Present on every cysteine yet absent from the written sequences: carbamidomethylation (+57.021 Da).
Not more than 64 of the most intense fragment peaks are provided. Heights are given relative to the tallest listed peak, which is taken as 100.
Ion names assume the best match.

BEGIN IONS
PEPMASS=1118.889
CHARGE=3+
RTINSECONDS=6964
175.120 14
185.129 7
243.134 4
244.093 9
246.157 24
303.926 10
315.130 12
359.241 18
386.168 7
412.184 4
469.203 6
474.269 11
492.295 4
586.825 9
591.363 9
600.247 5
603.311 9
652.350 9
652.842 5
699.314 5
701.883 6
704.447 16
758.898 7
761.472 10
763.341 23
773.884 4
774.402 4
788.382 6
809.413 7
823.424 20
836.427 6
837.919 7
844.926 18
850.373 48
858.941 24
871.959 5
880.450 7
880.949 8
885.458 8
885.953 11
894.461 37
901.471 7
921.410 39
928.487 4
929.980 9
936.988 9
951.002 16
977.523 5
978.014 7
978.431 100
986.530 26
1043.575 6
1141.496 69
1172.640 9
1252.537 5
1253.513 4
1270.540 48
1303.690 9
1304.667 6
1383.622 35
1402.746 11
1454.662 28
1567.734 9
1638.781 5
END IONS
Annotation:
| m/z | ion |
|---|---|
| 175.120 | y1 |
| 246.157 | y2 |
| 359.241 | y3 |
| 474.269 | y4 |
| 603.311 | y5 |
| 763.341 | y6 |
| 850.373 | y7 |
| 921.410 | y8 |
| 978.431 | y9 |
| 1141.496 | y10 |
| 1270.540 | y11 |
| 1383.622 | y12 |
| 1454.662 | y13 |
| 1567.734 | y14 |
| 1638.781 | y15 |
| 591.363 | b6 |
| 704.447 | b7 |
| 761.472 | b8 |
| 1172.640 | b13 |
| 586.825 | b13 2+ |
| 1303.690 | b14 |
| 652.350 | b14 2+ |
| 1402.746 | b15 |
| 701.883 | b15 2+ |
| 758.898 | b16 2+ |
| 823.424 | b17 2+ |
| 858.941 | b18 2+ |
| 894.461 | b19 2+ |
| 951.002 | b20 2+ |
| 986.530 | b21 2+ |
| 1252.537 | y11-H2O |
| 1253.513 | y11-NH3 |
| 885.458 | b19-H2O 2+ |
| 885.953 | b19-NH3 2+ |
| 977.523 | b21-H2O 2+ |
| 978.014 | b21-NH3 2+ |
| 185.129 | AL internal |
| 243.134 | LE internal |
| 244.093 | NE internal |
| 315.130 | NEA internal |
| 386.168 | NEAA internal |
| 412.184 | PGAGE internal |
Hits: {"VLGAHILGPGAGEMVNEAALALEYGASCEDIAR": "almost certain"}
Modifications: only the fixed ones
Molecular formula: C144H232N40O48S2
Share of listed intensity explained: 84%
Backbone bonds with an ion: 23 of 32
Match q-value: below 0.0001
Source protein: Dihydrolipoyl dehydrogenase, mitochondrial (Dld, O08749)
Location: 450-482
Order not fixed by the main ion series: V1-I6, P9-E13

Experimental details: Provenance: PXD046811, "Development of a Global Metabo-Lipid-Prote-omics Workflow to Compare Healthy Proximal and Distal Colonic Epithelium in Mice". Source species: Mus musculus. Conditions of this sample: genotype: wild type; health: healthy. Protein digestion was performed with trypsin. Fragmentation: HCD; instrument: Q Exactive HF-X.